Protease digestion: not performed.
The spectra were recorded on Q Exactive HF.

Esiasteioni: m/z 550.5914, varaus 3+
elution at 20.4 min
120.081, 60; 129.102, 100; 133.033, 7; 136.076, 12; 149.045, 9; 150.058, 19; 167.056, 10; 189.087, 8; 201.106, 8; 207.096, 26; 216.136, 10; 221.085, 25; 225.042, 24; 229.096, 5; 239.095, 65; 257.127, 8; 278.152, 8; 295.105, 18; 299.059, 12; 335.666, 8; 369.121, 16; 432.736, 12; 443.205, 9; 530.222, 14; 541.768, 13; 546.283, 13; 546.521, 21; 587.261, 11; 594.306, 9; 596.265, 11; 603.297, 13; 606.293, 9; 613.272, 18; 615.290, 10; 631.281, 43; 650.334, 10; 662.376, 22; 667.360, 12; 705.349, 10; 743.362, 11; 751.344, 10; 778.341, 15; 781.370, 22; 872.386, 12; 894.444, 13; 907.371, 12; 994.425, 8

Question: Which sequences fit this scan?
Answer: NRGDSTFESKSYKM (prob. 99%)

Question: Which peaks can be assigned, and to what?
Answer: imm F = 120.081, b6 = 631.281, y1 = 150.058, b6-H2O = 613.272, b7 = 778.341, b5 = 530.222, imm Y = 136.076, b11-H2O^2 = 596.265, y6 = 743.362, b4 = 443.205, y2 = 278.152, b9 = 994.425

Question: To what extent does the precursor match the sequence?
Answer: Theoretical m/z = 550.5911, thus error = +0.5 ppm.

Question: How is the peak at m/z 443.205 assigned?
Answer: m/z 443.205 is identified as b4, representing the first 4 residues (NRGD), charge 1+.

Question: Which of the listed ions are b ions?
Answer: b4, b5, b6, b7 and b9.

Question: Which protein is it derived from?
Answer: Fibrinogen alpha chain (FGA, P02671), residues 590 to 603.